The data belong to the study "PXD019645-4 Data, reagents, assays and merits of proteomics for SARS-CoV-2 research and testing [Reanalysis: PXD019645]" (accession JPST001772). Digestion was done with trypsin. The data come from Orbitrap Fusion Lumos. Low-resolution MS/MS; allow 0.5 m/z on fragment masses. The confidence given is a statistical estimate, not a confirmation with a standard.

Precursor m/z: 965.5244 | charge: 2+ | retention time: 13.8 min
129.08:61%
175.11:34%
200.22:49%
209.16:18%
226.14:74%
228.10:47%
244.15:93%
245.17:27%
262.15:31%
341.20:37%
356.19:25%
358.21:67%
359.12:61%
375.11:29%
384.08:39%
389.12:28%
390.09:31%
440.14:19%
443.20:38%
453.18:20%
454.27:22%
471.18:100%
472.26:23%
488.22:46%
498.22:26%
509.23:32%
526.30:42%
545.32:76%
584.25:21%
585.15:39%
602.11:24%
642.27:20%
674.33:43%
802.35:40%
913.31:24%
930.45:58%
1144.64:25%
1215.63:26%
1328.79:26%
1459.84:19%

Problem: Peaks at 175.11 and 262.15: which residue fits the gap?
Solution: It works out to 87.04, which fits serine (S) (residue mass 87.03).

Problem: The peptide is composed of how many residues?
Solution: It contains 17 residues.

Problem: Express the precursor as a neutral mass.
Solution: It is 1929.034 Da, since (m/z − 1.00728) × 2 gives that value.

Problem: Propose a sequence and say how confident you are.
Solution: DKNLMLATLQQEGLLSR
Estimated confidence: 0.99

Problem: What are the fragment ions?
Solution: {"471.18": "b4", "244.15": "b2", "545.32": "y5", "226.14": "b2-H2O", "358.21": "b3", "930.45": "y8", "488.22": "y4", "674.33": "y6", "802.35": "y7", "585.15": "b5-NH3", "443.20": "a4", "341.20": "b3-NH3", "175.11": "y1", "262.15": "y2", "375.11": "y3", "1215.63": "y11", "1328.79": "y12", "1144.64": "y10", "602.11": "b5", "472.26": "b4 isotope", "454.27": "b4-NH3", "584.25": "b5-H2O", "453.18": "b4-H2O", "1459.84": "y13"}

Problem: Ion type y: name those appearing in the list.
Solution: y1, y2, y3, y4, y5, y6, y7, y8, y10, y11, y12 and y13.

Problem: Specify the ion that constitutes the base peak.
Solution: Peak at m/z 471.18, assigned b4: the first 4 residues (DKNL), charge 1+.

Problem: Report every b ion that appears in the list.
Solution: b2, b3, b4 and b5.

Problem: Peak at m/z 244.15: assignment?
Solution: The ion b2 gives the peak at m/z 244.15; it corresponds to the first 2 residues (DK), charge 1+.